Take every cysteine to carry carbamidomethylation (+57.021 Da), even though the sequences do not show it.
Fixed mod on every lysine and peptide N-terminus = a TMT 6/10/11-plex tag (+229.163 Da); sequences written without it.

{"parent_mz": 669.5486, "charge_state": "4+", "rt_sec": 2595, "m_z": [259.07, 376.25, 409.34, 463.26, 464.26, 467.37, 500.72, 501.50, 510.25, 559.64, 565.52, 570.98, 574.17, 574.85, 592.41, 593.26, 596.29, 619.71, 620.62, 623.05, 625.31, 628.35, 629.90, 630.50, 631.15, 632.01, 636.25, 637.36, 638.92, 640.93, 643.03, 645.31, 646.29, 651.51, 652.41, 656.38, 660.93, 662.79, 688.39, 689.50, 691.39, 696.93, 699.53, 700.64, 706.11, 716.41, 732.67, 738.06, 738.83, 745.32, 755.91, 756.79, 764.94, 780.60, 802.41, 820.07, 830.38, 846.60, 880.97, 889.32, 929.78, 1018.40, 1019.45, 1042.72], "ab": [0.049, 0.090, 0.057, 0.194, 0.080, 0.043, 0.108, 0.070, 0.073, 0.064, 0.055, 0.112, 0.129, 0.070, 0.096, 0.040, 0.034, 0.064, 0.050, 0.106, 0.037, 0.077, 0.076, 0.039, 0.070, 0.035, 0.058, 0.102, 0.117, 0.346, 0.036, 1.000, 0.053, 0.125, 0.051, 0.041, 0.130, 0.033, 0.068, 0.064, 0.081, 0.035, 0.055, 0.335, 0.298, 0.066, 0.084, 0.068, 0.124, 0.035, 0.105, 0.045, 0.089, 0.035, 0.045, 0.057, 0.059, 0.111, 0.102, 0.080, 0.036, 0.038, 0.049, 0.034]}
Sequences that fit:
1. AEEEGGSEEEGSDRS[Phospho]PQESK 90%
2. AEEEGGSEEEGS[Phospho]DRSPQESK 5%
Same sequence; the site is what is uncertain.
Calculated monoisotopic mass: 2674.1649 Da
Bonds covered: 12 of 19
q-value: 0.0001
Precursor neutral mass: 2674.165 Da
Matched peaks (best match): 645.31: precursor-98^4; 700.64: y10^2; 463.26: y2; 574.17: y3-18 or b9^2; 651.51: y10-98^2; 638.92: b10^2; 570.98: y7^2; 846.60: b14^2; 623.05: y9-98^2; 755.91: y11-18^2; 880.97: b15-98^2; 592.41: y3; 376.25: y1; 764.94: y11^2; 691.39: y10-18^2; 464.26: y2 M+1; 889.32: b7; 688.39: b4; 802.41: b6; 593.26: y3 M+1; 1018.40: b8; 745.32: b5

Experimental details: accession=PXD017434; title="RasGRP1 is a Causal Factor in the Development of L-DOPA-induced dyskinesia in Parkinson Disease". Biological source: Mus musculus. The study asks how striatal RasGRP1 contributes to L-DOPA-induced dyskinesia in a 6-hydroxydopamine lesioned mouse model of Parkinson disease. Striatum from wild type and RasGRP1 knockout mice treated with L-DOPA was analysed by TMT-labelled phosphoproteomics, with both genotypes multiplexed in each plex. The sample: material: striatum; treatment: L-DOPA; extract: phosphopeptide enrichment (Fe-NTA). The peptides result from digestion with trypsin. Precursors were fragmented using CID; instrument: Orbitrap Fusion. Fragment tolerance: 0.5 m/z.